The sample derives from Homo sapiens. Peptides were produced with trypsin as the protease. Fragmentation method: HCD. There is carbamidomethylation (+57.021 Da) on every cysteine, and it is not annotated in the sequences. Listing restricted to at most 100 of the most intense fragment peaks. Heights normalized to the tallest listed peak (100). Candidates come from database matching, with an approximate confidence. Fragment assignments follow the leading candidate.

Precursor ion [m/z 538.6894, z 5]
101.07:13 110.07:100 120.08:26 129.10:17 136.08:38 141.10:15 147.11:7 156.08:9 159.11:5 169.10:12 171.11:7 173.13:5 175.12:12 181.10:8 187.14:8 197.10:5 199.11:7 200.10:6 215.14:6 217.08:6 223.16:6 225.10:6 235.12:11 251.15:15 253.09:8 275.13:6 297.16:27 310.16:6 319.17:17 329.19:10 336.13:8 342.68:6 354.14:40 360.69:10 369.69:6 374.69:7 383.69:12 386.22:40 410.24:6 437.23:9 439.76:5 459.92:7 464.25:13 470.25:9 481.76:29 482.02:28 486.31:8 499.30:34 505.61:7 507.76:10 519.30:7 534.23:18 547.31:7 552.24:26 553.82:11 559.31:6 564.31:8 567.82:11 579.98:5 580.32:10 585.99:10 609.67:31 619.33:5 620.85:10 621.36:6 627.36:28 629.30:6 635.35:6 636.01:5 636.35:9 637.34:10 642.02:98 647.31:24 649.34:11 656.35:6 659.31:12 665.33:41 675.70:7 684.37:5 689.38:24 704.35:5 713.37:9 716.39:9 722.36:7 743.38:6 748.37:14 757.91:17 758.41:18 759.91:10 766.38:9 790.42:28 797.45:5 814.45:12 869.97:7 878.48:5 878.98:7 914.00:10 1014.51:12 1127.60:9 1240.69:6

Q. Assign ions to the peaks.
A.
m/z 175.12: y(1)
m/z 329.19: y(3)
m/z 386.22: y(4)
m/z 499.30: y(5)
m/z 627.36: y(6)
m/z 790.42: y(7)
m/z 464.25: y(8)++
m/z 1014.51: y(9)
m/z 507.76: y(9)++
m/z 1127.60: y(10)
m/z 564.31: y(10)++
m/z 1240.69: y(11)
m/z 620.85: y(11)++
m/z 689.38: y(12)++
m/z 459.92: y(12)+++
m/z 757.91: y(13)++
m/z 505.61: y(13)+++
m/z 814.45: y(14)++
m/z 878.48: y(15)++
m/z 585.99: y(15)+++
m/z 914.00: y(16)++
m/z 609.67: y(16)+++
m/z 642.02: y(17)+++
m/z 675.70: y(18)+++
m/z 217.08: b(2)
m/z 354.14: b(3)
m/z 552.24: b(5)
m/z 665.33: b(6)
m/z 766.38: b(7)
m/z 383.69: b(7)++
m/z 559.31: b(15)+++
m/z 869.97: y(15)-NH3++
m/z 336.13: b(3)-H2O
m/z 534.23: b(5)-H2O
m/z 647.31: b(6)-H2O
m/z 748.37: b(7)-H2O
m/z 374.69: b(7)-H2O++
m/z 637.34: a(6)
m/z 141.10: internal-PA-CO
m/z 169.10: internal-PA
m/z 171.11: internal-LG
m/z 181.10: internal-PT-H2O
m/z 187.14: internal-TL-CO
m/z 197.10: internal-SH-CO
m/z 199.11: internal-PT
m/z 200.10: internal-AQ
m/z 215.14: internal-TL
m/z 223.16: internal-LH-CO
m/z 225.10: internal-SH
m/z 235.12: internal-HP
m/z 251.15: internal-LH
m/z 253.09: internal-DH
m/z 275.13: internal-HH
m/z 297.16: internal-PAQ
m/z 410.24: internal-PAQL
m/z 101.07: immonium Q
m/z 110.07: immonium H
m/z 136.08: immonium Y
m/z 758.41: y(13)++ M+1
m/z 878.98: y(15)++ M+1

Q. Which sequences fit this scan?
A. TDHPTLTPAQLHHLLSHYQLGPGR
Conf.: confident, 99%
Runners-up: none in contention

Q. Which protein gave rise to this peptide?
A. Ras-interacting protein 1 (RASIP1, Q5U651), residues 856 to 879.

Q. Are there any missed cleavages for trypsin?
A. The peptide contains none.